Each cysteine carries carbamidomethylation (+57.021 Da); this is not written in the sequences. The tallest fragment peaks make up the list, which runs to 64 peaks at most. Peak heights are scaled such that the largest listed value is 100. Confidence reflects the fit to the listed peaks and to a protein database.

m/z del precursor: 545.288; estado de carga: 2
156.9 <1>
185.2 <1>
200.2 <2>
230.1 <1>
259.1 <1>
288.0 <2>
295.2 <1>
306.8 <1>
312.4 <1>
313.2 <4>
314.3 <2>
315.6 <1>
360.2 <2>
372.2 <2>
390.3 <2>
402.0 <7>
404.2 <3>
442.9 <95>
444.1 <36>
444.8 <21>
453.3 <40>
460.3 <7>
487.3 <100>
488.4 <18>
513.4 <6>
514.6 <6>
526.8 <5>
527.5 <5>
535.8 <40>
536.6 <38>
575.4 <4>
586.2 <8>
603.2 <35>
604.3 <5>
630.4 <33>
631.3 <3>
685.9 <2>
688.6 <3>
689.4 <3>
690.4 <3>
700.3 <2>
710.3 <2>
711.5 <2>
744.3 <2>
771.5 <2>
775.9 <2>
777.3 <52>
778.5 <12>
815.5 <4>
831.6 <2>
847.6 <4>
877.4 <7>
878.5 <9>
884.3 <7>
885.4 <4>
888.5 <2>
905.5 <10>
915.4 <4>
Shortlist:
1. LAQFE(+14.02)PSQR 0.90
Mods: methylation on E5 | Formula: C48H76N14O15 | Intensity explained: 48% | Bonds covered: 5 of 8 | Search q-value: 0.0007 | Measured neutral mass: 1088.561 Da | Residues the ladder does not order: L1-A2, P6-Q8
Identified fragments: 313.2 [b3], 453.3 [y7++], 460.3 [b4], 487.3 [y4], 488.4 [y4 M+1], 575.4 [a5], 586.2 [b5-NH3], 603.2 [b5], 604.3 [b5 M+1], 630.4 [y5], 631.3 [y5 M+1], 777.3 [y6], 905.5 [y7], 915.4 [b8]

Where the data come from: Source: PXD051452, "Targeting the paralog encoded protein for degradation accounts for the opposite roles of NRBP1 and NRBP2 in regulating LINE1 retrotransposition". Sample species: Homo sapiens. CHAPS lysis, anti-NRBP1/2 or IgG immunoprecipitation on Protein G Dynabeads, 4–12% Bis-Tris gel, in-gel trypsin digestion; nanoLC C18 on LTQ Orbitrap XL (TOP5) or Orbitrap Elite (TOP25), data-dependent acquisition. The sample: strain: MCF-7; material: cells; extract: immunoprecipitate, in-gel trypsin digest. Digestion was done with trypsin. Fragment m/z values are accurate only to about 0.5.